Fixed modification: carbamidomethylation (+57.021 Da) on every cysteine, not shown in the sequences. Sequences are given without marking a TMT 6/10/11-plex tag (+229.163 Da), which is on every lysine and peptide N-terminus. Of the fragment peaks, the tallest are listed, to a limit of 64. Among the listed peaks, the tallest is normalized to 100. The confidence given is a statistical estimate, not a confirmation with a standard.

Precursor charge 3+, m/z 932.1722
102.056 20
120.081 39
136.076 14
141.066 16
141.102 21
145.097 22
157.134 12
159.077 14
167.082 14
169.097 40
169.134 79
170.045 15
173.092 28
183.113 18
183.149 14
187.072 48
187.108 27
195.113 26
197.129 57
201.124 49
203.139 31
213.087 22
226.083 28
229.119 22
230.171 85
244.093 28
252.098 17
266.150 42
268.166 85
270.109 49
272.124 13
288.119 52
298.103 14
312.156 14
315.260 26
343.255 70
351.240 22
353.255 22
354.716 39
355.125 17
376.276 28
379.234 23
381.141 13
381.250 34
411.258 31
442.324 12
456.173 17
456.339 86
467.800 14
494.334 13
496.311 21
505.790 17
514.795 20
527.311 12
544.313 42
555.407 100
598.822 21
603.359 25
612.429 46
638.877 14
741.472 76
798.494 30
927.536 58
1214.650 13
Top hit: ILVGEGETADVGAPVAIIVENEADIA - probable, 90%
Modifications: only the fixed ones
Formula: C120[13C]4H205N28[15N]O43
Theoretical neutral mass: 2793.4851 Da
Mass error: +3.5 ppm
Backbone bonds with an ion: 9 of 25
Neutral mass: 2793.495 Da
Termini: one end was not made by the enzyme
Ions assigned: 555.407 (b3), 456.339 (b2), 230.171 (tag ion), 268.166 (internal-APV), 741.472 (b5), 343.255 (b1), 927.536 (b7), 288.119 (internal-GET), 270.109 (internal-GET-H2O), 612.429 (b4), 381.250 (internal-PVAI), 203.139 (y2), 798.494 (b6), 226.083 (internal-GEG-H2O), 244.093 (internal-GEG), 315.260 (a1), 102.056 (imm. E), 272.124 (internal-DVG), 1214.650 (b10), 494.334 (internal-PVAII)

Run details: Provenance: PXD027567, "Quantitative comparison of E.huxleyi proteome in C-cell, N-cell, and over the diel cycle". The sample analysed here came from Emiliania huxleyi. Protease: trypsin. The measurements used Q Exactive HF as the mass spectrometer and HCD for fragmentation.